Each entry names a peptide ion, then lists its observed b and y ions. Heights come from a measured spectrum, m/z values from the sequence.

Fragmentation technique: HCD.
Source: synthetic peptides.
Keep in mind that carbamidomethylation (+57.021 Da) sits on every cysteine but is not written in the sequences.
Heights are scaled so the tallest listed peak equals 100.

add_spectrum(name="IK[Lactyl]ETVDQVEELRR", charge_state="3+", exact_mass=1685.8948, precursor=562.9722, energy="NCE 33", peaks={175.119: (29, "y1+"), 222.656: (3, "y3++"), 287.177: (2, "y4++"), 314.207: (16, "b2+"), 401.233: (2, "y6++"), 443.250: (3, "b3+"), 444.304: (3, "y3+"), 465.262: (40, "y7++"), 522.775: (8, "y8++"), 572.309: (7, "y9++"), 573.347: (2, "y4+"), 622.833: (41, "y10++"), 678.848: (21, "b11++"), 687.355: (100, "y11++"), 702.389: (4, "y5+"), 787.413: (74, "y12++"), 801.458: (3, "y6+"), 929.516: (4, "y7+"), 1044.543: (3, "y8+")})

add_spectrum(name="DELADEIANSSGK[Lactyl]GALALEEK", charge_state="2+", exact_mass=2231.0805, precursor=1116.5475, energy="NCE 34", peaks={147.113: (23, "y1+"), 245.077: (100, "b2+"), 276.155: (21, "y2+"), 358.161: (77, "b3+"), 405.198: (15, "y3+"), 429.198: (49, "b4+"), 518.282: (41, "y4+"), 544.225: (15, "b5+"), 589.319: (59, "y5+"), 673.268: (41, "b6+"), 702.403: (31, "y6+"), 773.440: (26, "y7+"), 786.352: (17, "b7+"), 830.462: (50, "y8+"), 857.389: (7, "b8+"), 902.452: (15, "y17++"), 1030.578: (11, "y9+"), 1087.599: (33, "y10+"), 1174.631: (41, "y11+"), 1261.663: (39, "y12+"), 1375.706: (58, "y13+"), 1446.743: (67, "y14+"), 1559.828: (23, "y15+"), 1688.870: (9, "y16+")})

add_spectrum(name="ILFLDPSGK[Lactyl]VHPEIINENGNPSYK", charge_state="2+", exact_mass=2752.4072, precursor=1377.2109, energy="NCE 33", peaks={227.175: (51, "b2+"), 374.244: (30, "b3+"), 494.261: (100, "y4+"), 665.325: (23, "y6+"), 1076.537: (76, "y19++"), 1279.704: (26, "b11+"), 1377.664: (38, "y12+"), 1474.717: (73, "y13+"), 1975.053: (21, "b17+")})

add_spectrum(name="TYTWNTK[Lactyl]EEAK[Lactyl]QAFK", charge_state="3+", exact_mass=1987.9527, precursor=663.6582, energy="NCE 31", peaks={147.113: (86, "y1+"), 183.113: (2, "y3++"), 247.142: (5, "y4++"), 265.118: (33, "b2+"), 294.181: (39, "y2+"), 347.200: (42, "y5++"), 365.218: (51, "y3+"), 366.166: (15, "b3+"), 382.719: (5, "y6++"), 484.230: (1, "b7++"), 493.277: (57, "y4+"), 552.245: (4, "b4+"), 611.819: (6, "y9++"), 662.343: (2, "y10++"), 666.288: (15, "b5+"), 693.393: (40, "y5+"), 764.430: (57, "y6+"), 812.404: (17, "y12++"), 893.473: (69, "y7+"), 944.460: (1, "y14++"), 967.452: (6, "b7+"), 1022.515: (100, "y8+"), 1096.495: (2, "b8+"), 1222.631: (1, "y9+"), 1323.679: (12, "y10+")})